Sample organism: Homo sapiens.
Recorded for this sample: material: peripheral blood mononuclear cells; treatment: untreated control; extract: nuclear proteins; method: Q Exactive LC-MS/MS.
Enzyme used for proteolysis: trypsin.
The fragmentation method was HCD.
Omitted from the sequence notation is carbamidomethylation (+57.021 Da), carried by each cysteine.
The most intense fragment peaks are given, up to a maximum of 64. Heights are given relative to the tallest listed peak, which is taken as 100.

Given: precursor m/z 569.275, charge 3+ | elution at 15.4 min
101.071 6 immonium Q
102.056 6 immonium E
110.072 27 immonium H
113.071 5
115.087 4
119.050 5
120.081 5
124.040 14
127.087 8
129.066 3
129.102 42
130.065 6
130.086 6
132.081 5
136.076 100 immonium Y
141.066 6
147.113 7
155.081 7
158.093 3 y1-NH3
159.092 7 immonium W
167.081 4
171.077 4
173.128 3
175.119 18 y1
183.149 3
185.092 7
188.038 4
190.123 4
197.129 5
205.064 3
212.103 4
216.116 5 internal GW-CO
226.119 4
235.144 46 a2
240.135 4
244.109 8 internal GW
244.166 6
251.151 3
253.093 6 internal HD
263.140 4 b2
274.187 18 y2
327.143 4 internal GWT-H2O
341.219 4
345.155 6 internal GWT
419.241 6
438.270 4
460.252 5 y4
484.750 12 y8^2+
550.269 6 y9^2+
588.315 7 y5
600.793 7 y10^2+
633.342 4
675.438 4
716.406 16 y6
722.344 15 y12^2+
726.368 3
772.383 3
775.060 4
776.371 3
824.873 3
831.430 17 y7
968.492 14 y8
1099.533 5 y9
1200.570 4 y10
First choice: YVGWTMHDKQGEVR (confidence 0.99)
Formula: C75H112N22O22S | Theoretical neutral mass: 1704.8042 Da | Share of listed intensity explained: 63% | Backbone bonds with an ion: 10 of 13 | From protein: Cohesin subunit SA-2 (STAG2, Q8N3U4) | Protein positions: 331-344 | Stretches of unproven order: Y1-V2, G3-W4, G11-E12